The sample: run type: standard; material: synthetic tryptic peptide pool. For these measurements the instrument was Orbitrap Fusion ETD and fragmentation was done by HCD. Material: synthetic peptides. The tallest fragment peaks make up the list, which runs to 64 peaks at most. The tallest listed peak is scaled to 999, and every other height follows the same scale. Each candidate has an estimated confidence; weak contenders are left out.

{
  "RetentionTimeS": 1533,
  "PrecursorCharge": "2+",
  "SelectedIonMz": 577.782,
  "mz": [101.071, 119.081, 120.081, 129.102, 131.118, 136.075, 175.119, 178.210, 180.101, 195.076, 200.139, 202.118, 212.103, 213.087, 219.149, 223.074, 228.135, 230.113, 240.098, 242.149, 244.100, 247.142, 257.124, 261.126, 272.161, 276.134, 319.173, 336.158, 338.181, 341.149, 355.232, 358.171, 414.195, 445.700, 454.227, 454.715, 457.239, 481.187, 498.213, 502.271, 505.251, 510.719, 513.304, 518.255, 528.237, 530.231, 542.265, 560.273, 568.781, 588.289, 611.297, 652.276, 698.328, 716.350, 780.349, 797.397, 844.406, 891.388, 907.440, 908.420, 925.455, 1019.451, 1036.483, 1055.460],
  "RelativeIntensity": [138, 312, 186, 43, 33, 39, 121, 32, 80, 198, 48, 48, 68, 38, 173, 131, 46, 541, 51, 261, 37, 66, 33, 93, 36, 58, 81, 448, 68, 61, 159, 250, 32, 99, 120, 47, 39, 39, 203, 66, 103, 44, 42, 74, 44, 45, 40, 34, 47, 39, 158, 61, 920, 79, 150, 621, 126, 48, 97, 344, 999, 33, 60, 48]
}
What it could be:
  TQQVSLC(+57.02)YR (confidence 0.99)
Theoretical neutral mass: 1153.5550 Da | Order not shown by the fragments: T1-Q2
Assignments:
- 925.46: y7
- 698.33: y5
- 797.40: y6
- 230.11: b2
- 908.42: y7-NH3
- 358.17: b3
- 498.21: y3
- 611.30: y4
- 101.07: Q immonium
- 175.12: y1
- 454.23: y7-H2O 2+
- 907.44: y7-H2O
- 518.26: y8-H2O 2+
- 212.10: b2-H2O
- 338.18: y2
- 341.15: b3-NH3
- 1036.48: y8-NH3
- 200.14: int. QV-CO
- 202.12: a2
- 454.72: y7-NH3 2+
- 568.78: prec-H2O 2+
- 228.14: int. QV
- 457.24: b4
- 481.19: y3-NH3
- 136.08: Y immonium
- 213.09: b2-NH3
- 257.12: int. QQ